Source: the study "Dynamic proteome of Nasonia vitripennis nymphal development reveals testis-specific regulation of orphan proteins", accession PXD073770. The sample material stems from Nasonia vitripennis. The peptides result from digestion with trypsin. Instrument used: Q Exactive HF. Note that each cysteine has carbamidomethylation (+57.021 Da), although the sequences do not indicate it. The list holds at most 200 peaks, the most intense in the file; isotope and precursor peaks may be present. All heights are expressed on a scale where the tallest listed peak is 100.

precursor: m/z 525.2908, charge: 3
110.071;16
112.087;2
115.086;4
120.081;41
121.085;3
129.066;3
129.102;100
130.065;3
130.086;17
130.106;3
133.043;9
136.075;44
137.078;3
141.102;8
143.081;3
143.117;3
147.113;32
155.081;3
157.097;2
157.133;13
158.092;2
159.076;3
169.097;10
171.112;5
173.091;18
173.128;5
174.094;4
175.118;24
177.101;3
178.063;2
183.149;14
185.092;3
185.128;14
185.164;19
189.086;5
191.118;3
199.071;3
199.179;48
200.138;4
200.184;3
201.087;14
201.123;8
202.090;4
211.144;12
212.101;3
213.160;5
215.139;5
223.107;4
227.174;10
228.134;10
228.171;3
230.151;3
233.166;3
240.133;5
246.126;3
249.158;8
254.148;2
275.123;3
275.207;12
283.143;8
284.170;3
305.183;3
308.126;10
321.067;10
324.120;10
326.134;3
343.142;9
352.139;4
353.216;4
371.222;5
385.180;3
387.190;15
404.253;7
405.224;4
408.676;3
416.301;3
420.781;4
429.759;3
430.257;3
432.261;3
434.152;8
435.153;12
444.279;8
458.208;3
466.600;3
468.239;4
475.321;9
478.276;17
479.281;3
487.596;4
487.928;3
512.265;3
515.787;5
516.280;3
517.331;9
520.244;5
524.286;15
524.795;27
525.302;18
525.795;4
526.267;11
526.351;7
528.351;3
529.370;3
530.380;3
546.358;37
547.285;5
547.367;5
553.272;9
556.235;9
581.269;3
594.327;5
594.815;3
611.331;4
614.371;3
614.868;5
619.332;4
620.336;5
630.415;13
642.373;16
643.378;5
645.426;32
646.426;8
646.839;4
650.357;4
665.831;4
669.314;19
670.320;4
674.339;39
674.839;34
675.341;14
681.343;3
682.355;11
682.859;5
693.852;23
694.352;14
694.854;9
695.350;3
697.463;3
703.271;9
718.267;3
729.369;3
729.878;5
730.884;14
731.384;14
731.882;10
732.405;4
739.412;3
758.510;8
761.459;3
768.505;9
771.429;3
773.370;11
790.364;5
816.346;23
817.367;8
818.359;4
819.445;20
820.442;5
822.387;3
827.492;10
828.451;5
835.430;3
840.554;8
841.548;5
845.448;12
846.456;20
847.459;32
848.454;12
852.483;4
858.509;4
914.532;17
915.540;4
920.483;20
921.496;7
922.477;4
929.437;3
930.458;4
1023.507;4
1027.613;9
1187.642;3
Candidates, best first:
  LPAAGSGDM[+15.9949]IVATVKK (firm)
Modified residues: oxidation on M9 | Elemental formula: C68H120N18O22S | Explained intensity: 26% | Bond coverage: 11 of 15 | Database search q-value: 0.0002 | Source protein: Large ribosomal subunit protein uL14 (100118197, A0A7M7LJI9) | Protein positions: 52-67 | Organism: Nasonia vitripennis | Order not shown by the fragments: G5-D8, T13-V14
Identified fragments:
129.10,y1-H2O
130.09,y1-NH3
130.11,y1-H2O 13C
147.11,y1
183.15,a2
211.14,b2
240.13,internal PAA
275.21,y2
353.22,b4
444.28,y8-H2O++
475.32,y4
487.60,y15+++
487.93,y15+++ 13C
528.35,y5-H2O
546.36,y5
611.33,y12++
645.43,y6
646.43,y6 13C
646.84,y13++
669.31,b8
670.32,b8 13C
682.36,y14++
682.86,y14++ 13C
730.88,y15++
731.38,y15++ 13C
731.88,y15++ 13C2
758.51,y7
816.35,b9
841.55,y8-CH4SO
929.44,b10